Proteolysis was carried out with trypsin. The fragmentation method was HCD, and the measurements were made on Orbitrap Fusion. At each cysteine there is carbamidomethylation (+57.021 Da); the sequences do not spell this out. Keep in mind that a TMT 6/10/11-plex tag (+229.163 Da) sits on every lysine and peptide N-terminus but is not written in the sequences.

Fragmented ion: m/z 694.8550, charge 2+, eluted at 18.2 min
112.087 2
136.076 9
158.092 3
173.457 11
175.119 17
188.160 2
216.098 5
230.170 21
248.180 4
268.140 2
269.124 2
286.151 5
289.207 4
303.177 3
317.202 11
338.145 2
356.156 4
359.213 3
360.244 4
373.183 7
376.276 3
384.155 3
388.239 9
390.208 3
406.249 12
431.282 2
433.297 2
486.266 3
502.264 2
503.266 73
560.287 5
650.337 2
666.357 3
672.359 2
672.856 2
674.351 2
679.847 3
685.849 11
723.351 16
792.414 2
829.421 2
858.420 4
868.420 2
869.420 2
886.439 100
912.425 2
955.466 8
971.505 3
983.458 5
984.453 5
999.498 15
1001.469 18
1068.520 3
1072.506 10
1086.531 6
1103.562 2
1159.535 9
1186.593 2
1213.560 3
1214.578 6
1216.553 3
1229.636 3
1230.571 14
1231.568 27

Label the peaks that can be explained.
175.119 is y1; 303.177 is y2; 390.208 is y3; 666.357 is y5; 829.421 is y6; 886.439 is y7; 1001.469 is y8; 1072.506 is y9; 317.202 is b1; 388.239 is b2; 503.266 is b3; 560.287 is b4; 723.351 is b5; 999.498 is b7; 1086.531 is b8; 1214.578 is b9; 158.092 is y1-17; 286.151 is y2-17; 373.183 is y3-17; 486.266 is y4-17; 869.420 is y7-17; 983.458 is y8-18; 1068.520 is b8-18; 289.207 is a1; 360.244 is a2; 971.505 is a7; 1186.593 is a9; 685.849 is precursor-18^2; 216.098 is SQ internal; 384.155 is GYY internal; 112.087 is immonium R-17; 136.076 is immonium Y; 230.170 is intact tag; 984.453 is y8-18+i

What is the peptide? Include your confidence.
SAN(+0.98)GYYLSQR
Confidence: very high, 99%
Other contenders: none

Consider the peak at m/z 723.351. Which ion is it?
You are looking at b5 at m/z 723.351, which corresponds to the first 5 residues (SANGY), charge 1+.

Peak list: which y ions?
y1, y2, y3, y5, y6, y7, y8 and y9.

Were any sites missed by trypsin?
None present.

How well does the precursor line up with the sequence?
Theory gives m/z 694.8540; the error is then +1.4 ppm.